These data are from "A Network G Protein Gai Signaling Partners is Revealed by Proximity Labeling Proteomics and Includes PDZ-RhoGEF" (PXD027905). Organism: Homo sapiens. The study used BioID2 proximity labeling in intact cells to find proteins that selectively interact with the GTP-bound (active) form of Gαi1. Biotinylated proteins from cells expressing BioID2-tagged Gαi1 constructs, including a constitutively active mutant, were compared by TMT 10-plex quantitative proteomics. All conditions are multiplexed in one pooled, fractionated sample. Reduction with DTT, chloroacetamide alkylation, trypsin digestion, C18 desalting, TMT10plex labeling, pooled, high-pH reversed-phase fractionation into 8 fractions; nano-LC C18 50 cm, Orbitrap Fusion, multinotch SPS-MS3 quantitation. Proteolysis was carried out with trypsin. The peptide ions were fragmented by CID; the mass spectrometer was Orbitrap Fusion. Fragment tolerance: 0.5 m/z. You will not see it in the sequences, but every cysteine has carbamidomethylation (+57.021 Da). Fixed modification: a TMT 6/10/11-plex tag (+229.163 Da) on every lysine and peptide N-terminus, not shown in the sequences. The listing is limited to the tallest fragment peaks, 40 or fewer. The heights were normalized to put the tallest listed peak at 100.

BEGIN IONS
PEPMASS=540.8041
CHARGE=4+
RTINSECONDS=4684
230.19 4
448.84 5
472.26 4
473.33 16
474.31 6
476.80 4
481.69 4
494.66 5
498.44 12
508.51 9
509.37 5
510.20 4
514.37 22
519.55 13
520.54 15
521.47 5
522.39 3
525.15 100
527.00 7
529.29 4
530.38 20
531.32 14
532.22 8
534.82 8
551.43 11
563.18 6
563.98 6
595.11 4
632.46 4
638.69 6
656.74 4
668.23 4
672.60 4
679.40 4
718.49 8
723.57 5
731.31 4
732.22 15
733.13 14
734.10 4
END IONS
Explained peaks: y2+ +PK at 473.33; y4+ +NM at 718.49; y7++ +M(+15.99)HV at 551.43; b5++ at 530.38; y2+ 13C at 474.31
Rank 1: LKM(+15.99)PDM(+15.99)HVNMPK
Reliability: medium, 65%
Competing matches: LKM(+15.99)PDMHVNM(+15.99)PK (very low, 20%); LKMPDM(+15.99)HVNM(+15.99)PK (very low, 5%)
These differ only in where the modification sits.
Protein match: Neuroblast differentiation-associated protein AHNAK (AHNAK, Q09666); Position in protein: 3281-3292; Species: Homo sapiens; Measured neutral mass: 2159.187 Da